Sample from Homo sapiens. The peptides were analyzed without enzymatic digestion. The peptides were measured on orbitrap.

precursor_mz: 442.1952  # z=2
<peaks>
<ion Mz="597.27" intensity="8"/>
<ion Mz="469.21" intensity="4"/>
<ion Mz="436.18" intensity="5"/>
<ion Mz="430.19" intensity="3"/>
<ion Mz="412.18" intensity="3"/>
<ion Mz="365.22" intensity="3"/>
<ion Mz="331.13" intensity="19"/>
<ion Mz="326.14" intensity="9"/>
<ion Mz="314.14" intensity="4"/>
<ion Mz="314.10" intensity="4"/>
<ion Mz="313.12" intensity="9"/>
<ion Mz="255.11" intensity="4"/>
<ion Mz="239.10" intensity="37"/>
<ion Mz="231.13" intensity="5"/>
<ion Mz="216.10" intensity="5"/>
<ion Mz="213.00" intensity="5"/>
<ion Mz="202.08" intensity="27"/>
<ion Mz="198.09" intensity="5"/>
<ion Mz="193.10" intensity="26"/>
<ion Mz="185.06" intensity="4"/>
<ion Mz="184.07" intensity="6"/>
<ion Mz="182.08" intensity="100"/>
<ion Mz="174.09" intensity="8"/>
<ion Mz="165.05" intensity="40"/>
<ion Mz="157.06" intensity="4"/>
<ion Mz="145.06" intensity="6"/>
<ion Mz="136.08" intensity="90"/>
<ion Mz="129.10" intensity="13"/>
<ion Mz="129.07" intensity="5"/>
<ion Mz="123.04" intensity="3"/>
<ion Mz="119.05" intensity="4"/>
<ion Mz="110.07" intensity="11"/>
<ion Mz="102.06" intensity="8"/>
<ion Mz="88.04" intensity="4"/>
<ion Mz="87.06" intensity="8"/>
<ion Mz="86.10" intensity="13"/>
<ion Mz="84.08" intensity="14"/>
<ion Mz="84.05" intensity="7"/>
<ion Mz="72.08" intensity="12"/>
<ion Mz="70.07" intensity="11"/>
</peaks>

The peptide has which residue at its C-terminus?
Y, that is, tyrosine.

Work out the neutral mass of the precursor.
In daltons, 882.376, from (m/z − 1.00728) × 2.

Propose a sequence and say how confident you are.
NSEVGASGY [high]

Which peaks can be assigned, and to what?
182.08 = y1, 239.10 = y2, 326.14 = y3, 202.08 = b2, 331.13 = b3, 430.19 = b4, 436.18 = y5-H2O, 184.07 = b2-H2O, 185.06 = b2-NH3, 313.12 = b3-H2O, 314.10 = b3-NH3, 412.18 = b4-H2O, 469.21 = b5-H2O, 87.06 = a1, 174.09 = a2, 129.07 = int GA, 145.06 = int SG, 198.09 = int GAS-H2O, 216.10 = int GAS, 72.08 = imm(V), 84.05 = imm(E-H2O), 102.06 = imm(E), 136.08 = imm(Y)

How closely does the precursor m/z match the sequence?
Since the calculated m/z is 442.1932, the error works out to +4.4 ppm.

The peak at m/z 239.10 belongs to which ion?
The peak at m/z 239.10 comes from y2, that is, the last 2 residues (GY), charge 1+.